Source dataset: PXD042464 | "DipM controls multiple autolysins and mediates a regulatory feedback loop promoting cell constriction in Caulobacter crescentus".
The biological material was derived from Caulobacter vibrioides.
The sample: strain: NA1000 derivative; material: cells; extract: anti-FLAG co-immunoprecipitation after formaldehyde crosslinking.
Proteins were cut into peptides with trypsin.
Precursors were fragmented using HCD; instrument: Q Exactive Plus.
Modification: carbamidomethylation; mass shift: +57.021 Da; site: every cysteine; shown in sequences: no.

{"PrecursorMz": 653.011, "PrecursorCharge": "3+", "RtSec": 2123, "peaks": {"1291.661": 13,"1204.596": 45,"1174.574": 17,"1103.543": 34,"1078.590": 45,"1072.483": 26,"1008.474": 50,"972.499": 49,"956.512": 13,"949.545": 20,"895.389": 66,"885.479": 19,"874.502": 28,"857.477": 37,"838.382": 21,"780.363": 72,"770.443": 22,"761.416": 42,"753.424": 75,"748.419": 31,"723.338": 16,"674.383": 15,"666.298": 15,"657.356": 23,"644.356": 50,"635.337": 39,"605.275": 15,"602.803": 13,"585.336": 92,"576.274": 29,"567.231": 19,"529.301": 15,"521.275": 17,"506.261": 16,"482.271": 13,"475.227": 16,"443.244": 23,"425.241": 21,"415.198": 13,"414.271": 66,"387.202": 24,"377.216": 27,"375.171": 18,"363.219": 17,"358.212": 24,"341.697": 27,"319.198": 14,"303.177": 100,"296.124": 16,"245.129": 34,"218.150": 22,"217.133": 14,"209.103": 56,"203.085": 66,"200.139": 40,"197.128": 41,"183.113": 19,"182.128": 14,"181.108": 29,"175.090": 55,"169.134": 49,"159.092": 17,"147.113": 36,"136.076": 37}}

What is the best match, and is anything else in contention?
#1 ASLKGQPAPVLDGFTGDQR - confident, 99%

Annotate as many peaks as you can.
[(303.177, "y2"), (341.697, "b7++"), (377.216, "b8++"), (425.241, "internal PVLD"), (475.227, "y4"), (576.274, "y5"), (585.336, "b6"), (602.803, "y11++"), (723.338, "y6"), (753.424, "b8"), (780.363, "y7"), (895.389, "y8"), (949.545, "b10"), (1008.474, "y9"), (1204.596, "y11")]
Probable second peptide in the scan: HADGWVTAYAHLSSTNVK [z=3] - y1 147.113, b2 209.103, b5 567.231, y6 635.337, b6 666.298, y7 748.419, b8 838.382, y8 885.479, y9 956.512, b10 1072.483, y12 1291.661